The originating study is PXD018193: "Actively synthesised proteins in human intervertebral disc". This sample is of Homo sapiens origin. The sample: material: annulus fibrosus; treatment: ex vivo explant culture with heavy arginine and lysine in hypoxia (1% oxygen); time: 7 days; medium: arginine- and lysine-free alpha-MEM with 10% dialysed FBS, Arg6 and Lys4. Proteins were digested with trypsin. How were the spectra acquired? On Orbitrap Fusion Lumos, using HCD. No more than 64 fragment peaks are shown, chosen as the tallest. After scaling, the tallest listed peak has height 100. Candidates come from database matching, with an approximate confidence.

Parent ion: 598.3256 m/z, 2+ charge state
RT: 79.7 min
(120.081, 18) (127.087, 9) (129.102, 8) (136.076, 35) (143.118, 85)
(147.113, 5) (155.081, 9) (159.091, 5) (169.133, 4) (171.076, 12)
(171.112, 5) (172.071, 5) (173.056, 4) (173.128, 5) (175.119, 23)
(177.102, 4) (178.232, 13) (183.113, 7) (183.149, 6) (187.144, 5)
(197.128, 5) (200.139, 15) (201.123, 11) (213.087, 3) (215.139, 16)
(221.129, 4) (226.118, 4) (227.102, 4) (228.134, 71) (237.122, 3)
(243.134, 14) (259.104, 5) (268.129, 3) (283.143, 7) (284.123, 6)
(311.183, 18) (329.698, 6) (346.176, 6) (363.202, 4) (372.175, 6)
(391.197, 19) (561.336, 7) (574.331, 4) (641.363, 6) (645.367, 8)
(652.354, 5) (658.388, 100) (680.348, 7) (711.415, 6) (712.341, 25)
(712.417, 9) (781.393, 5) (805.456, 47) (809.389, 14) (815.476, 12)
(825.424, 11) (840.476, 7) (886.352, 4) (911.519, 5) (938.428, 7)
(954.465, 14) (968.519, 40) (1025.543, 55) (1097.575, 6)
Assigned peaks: 175.119 = y1 +R; 561.336 = y5; 658.388 = y6 +P; 329.698 = y6 2+; 805.456 = y7 +F; 968.519 = y8 +Y; 1025.543 = y9 +G; 171.112 = b1 +(cam)-L; 228.134 = b2 +G; 391.197 = b3 +Y; 809.389 = b7; 641.363 = y6-NH3; 143.118 = a1; 200.139 = a2; 363.202 = a3; 781.393 = a7; 173.128 = int. SI-CO; 183.113 = int. SI-H2O; 201.123 = int. SI; 120.081 = imm(F); 136.076 = imm(Y)
Best candidate: (cam)-LGYFPSSIVR (fairly high, 85%) or something else (very low, 15%)
PTMs: carbamidomethylation on the N-terminus
Chemical formula: C56H86N14O15
Precursor mass error: -2.6 ppm
Intensity explained: 64%
Cleavages seen: 7 of 9
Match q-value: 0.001
From protein: Melanoma-derived growth regulatory protein (MIA, Q16674)
Protein positions: 100-109
Order taken from the database: I8-V9